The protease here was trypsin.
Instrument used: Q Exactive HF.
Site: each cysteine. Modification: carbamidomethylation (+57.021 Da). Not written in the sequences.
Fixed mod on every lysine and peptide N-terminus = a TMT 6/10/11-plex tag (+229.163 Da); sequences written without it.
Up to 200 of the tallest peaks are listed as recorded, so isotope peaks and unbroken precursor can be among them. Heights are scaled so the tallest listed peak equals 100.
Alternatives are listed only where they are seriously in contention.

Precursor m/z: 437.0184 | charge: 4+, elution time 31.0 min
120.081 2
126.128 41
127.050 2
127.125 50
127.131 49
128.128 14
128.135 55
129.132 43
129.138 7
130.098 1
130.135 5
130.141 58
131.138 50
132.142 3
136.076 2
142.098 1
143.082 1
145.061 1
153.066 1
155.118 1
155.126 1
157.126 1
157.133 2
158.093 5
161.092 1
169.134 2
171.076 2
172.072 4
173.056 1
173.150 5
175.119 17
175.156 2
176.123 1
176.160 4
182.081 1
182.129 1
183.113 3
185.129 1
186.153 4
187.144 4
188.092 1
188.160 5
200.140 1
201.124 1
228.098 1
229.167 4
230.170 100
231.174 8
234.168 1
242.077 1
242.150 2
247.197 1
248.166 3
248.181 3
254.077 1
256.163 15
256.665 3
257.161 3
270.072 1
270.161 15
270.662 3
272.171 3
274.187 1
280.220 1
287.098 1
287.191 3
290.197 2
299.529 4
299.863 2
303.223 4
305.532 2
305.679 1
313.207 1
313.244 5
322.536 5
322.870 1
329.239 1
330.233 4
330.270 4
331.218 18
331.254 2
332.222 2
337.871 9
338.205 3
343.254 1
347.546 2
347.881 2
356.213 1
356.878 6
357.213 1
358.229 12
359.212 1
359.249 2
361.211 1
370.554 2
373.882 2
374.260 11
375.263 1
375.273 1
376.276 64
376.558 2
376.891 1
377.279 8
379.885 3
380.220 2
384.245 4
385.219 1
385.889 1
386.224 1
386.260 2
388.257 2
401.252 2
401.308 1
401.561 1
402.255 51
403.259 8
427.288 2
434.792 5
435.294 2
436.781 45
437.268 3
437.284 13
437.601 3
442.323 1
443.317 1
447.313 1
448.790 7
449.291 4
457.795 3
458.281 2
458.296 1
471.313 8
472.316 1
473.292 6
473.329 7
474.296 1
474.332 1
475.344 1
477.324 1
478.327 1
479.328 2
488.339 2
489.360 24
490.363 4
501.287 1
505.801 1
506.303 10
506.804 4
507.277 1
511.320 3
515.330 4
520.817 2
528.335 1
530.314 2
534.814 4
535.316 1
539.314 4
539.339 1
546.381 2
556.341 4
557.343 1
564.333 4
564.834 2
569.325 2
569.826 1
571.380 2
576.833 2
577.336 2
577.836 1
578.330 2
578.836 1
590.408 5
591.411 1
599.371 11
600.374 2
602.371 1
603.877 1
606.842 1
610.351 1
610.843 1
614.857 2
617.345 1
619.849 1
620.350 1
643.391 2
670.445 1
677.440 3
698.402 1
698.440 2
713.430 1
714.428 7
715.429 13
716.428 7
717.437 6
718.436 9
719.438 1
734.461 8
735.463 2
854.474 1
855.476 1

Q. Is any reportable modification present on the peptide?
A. Yes, namely deamidation on N5.

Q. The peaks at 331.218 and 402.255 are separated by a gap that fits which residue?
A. Gap 71.037: alanine (A), residue mass 71.037.

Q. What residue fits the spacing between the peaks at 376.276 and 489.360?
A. The gap equals 113.084 and corresponds to leucine or isoleucine (L/I), which has a residue mass of 113.084.

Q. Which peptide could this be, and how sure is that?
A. {"TAHKN[Deamidated]GSTLK": 0.99}

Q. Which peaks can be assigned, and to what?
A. 230.17 = tag ion, 376.28 = y(1)+, 130.14 = tag reporter, 128.14 = tag reporter, 402.26 = b(2)+, 127.13 = tag reporter, 131.14 = tag reporter, 127.13 = tag reporter, 129.13 = tag reporter, 126.13 = tag reporter, 489.36 = y(2)+, 331.22 = b(1)+, 270.16 = b(3)++, 128.13 = tag reporter, 374.26 = a(2)+, 506.30 = b(5)++, 337.87 = b(5)+++, 231.17 = tag ion 13C, 377.28 = y(1)+ 13C, 734.46 = y(5)+, 403.26 = b(2)+ 13C, 448.79 = b(4)++, 129.14 = tag reporter, 473.29 = internal KN[Deamidated], 356.88 = b(6)+++, 130.14 = tag reporter, 590.41 = y(3)+, 534.81 = b(6)++, 539.31 = b(3)+, 303.22 = a(1)+, 490.36 = y(2)+ 13C, 299.53 = b(4)+++, 506.80 = b(5)++ 13C, 384.25 = b(2)-H2O+, 449.29 = b(4)++ 13C, 132.14 = tag reporter 13C, 338.21 = b(5)+++ 13C, 270.66 = b(3)++ 13C, 511.32 = a(3)+, 287.19 = y(3)-NH3++, 677.44 = y(4)+, 569.33 = b(7)-H2O++, 127.05 = internal GS-H2O, 299.86 = b(4)+++ 13C, 332.22 = b(1)+ 13C, 578.33 = b(7)++, 530.31 = internal KN[Deamidated]G, 359.25 = y(1)-NH3+, 735.46 = y(5)+ 13C, 357.21 = b(6)+++ 13C, 569.83 = b(7)-H2O++ 13C, 535.32 = b(6)++ 13C, 474.30 = internal KN[Deamidated] 13C, 385.89 = b(7)+++, 145.06 = internal GS, 386.22 = b(7)+++ 13C, 591.41 = y(3)+ 13C, 619.85 = b(8)-H2O++, 578.84 = b(7)++ 13C, 617.35 = internal KN[Deamidated]GS, 375.26 = a(2)+ 13C, 610.35 = internal HKN[Deamidated], 620.35 = b(8)-H2O++ 13C, 173.06 = internal N[Deamidated]G, 603.88 = y(7)++

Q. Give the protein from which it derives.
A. Fumarate hydratase, mitochondrial (Fh, P97807), residues 471 to 480 (not unique: other genes encoding it, 1).

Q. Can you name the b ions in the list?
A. b1, b2, b3, b4, b5, b6 and b7.

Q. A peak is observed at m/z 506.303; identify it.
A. Peak m/z 506.303 -> b(5)++: the first 5 residues (TAHKN), charge 2+.